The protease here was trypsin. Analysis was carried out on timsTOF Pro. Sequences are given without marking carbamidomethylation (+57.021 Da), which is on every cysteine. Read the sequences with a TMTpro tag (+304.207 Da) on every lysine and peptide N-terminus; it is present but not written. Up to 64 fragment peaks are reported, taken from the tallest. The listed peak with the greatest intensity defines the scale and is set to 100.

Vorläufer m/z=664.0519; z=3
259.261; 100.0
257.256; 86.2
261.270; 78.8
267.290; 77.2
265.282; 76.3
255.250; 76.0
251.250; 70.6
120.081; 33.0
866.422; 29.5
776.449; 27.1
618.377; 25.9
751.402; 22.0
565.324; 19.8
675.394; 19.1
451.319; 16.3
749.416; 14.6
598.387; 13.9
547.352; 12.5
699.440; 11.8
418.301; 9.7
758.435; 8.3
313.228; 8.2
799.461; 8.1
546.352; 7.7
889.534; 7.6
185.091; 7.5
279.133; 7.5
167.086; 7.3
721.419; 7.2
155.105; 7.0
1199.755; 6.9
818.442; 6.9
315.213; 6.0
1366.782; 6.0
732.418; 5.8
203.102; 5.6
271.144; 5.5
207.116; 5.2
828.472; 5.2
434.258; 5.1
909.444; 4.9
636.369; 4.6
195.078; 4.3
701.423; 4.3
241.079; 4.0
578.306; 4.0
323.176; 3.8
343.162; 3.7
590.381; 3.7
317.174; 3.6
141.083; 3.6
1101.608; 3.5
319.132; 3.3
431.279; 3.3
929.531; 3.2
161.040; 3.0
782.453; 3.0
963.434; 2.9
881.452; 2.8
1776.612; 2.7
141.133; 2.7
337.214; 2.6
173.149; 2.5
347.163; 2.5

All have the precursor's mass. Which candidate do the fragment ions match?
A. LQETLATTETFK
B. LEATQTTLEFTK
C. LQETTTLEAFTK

A: LQETLATTETFK. b and y ions matched to peaks: 11 for A, 7 for B and 6 for C.

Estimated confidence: 0.99
Assignments: 120.081 = imm(F), 418.301 = b1, 451.319 = y1, 546.352 = b2, 598.387 = y2, 675.394 = b3, 699.440 = y3, 758.435 = b4-H2O, 776.449 = b4, 828.472 = y4, 889.534 = b5, 929.531 = y5, 1101.608 = y7